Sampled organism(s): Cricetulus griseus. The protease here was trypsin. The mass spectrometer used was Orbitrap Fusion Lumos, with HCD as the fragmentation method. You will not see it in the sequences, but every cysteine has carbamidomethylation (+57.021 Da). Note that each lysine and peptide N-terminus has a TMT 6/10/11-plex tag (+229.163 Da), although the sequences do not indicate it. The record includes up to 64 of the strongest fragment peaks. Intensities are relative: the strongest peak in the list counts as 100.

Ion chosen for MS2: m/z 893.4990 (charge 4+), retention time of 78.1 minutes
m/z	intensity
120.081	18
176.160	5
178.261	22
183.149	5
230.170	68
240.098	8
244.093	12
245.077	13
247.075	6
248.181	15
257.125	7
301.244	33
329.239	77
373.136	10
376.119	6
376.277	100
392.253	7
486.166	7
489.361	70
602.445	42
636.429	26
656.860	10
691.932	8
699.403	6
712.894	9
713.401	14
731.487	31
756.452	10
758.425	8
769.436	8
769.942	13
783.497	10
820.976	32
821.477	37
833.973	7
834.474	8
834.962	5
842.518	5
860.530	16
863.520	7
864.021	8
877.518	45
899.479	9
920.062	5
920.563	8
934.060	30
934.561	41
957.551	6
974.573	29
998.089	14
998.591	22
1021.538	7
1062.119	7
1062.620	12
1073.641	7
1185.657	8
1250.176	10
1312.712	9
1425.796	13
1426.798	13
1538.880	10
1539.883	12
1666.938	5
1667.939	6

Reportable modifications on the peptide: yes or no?
No, none to report.

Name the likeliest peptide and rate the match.
1. VPPIFAGNKEELIQQMDEVNEELIK (prob. 99%)

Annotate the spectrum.
| m/z | ion |
|---|---|
| 376.277 | y1 |
| 489.361 | y2 |
| 602.445 | y3 |
| 731.487 | y4 |
| 860.530 | y5 |
| 974.573 | y6 |
| 1073.641 | y7 |
| 329.239 | b1 |
| 636.429 | b4 |
| 783.497 | b5 |
| 691.932 | b9 2+ |
| 756.452 | b10 2+ |
| 820.976 | b11 2+ |
| 877.518 | b12 2+ |
| 934.060 | b13 2+ |
| 998.089 | b14 2+ |
| 1062.119 | b15 2+ |
| 842.518 | y5-H2O |
| 957.551 | y6-NH3 |
| 1185.657 | y8-NH3 |
| 1021.538 | y15-H2O 2+ |
| 301.244 | a1 |
| 244.093 | int NE |
| 245.077 | int DE |
| 247.075 | int MD |
| 257.125 | int QQ |
| 373.136 | int NEE |
| 376.119 | int MDE |
| 120.081 | imm(F) |
| 230.170 | cleaved tag |
| 821.477 | b11 2+ iso1 |
| 934.561 | b13 2+ iso1 |
| 998.591 | b14 2+ iso1 |
| 1062.620 | b15 2+ iso1 |

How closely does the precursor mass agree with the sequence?
Referenced to the computed m/z of 893.4979, the error is +1.3 ppm.